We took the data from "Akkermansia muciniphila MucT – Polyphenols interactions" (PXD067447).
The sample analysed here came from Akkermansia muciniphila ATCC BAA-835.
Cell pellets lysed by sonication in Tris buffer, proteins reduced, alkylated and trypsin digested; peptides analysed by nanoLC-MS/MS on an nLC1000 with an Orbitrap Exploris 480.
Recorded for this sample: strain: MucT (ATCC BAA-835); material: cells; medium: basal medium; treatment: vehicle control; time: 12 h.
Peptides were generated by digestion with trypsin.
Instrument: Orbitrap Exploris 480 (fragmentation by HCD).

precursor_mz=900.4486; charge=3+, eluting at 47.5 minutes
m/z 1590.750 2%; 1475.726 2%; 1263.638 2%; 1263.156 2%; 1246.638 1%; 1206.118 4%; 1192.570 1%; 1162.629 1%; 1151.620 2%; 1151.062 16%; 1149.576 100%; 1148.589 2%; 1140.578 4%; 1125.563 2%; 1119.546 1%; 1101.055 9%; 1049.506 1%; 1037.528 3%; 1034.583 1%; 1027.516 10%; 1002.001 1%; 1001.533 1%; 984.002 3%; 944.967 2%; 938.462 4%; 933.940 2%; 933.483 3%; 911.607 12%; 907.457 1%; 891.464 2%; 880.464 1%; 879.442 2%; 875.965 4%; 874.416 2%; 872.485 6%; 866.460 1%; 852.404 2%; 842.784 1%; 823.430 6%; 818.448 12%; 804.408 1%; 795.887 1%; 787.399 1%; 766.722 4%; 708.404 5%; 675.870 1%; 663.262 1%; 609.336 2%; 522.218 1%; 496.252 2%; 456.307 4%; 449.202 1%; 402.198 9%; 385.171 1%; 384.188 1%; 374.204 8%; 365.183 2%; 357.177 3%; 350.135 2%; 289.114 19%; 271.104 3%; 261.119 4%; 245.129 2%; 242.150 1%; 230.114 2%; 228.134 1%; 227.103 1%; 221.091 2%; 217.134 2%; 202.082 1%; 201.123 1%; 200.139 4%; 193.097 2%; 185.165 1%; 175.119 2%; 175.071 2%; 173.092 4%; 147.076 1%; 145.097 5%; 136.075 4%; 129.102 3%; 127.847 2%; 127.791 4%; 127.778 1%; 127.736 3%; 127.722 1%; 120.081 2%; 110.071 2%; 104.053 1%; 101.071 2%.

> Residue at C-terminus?
That is arginine (R).

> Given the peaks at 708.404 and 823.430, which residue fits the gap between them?
It works out to 115.026, which fits aspartate (D) (residue mass 115.027).

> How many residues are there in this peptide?
It has 24 residues.

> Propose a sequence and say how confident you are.
1. SSNLPFSTDDMRVVLVDDVLYTGR: 0.99

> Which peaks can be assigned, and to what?
104.053 -> imm(M), 120.081 -> imm(F), 136.075 -> imm(Y), 147.076 -> a2, 175.071 -> b2, 175.119 -> y1, 200.139 -> internal NL-CO, 202.082 -> internal SN, 217.134 -> internal PF-CO, 228.134 -> internal NL, 245.129 -> internal PF, 261.119 -> a3, 271.104 -> b3-H2O, 289.114 -> b3, 374.204 -> a4, 384.188 -> b4-H2O, 385.171 -> b4-NH3, 402.198 -> b4, 496.252 -> y4, 609.336 -> y5, 663.262 -> internal PFSTDD, 708.404 -> y6, 818.448 -> y14²⁺, 823.430 -> y7, 875.965 -> y15²⁺, 933.483 -> y16²⁺, 938.462 -> y8, 984.002 -> y17²⁺, 1027.516 -> y18²⁺, 1037.528 -> y9, 1101.055 -> y19²⁺, 1140.578 -> y20-H2O²⁺, 1149.576 -> y20²⁺, 1206.118 -> y21²⁺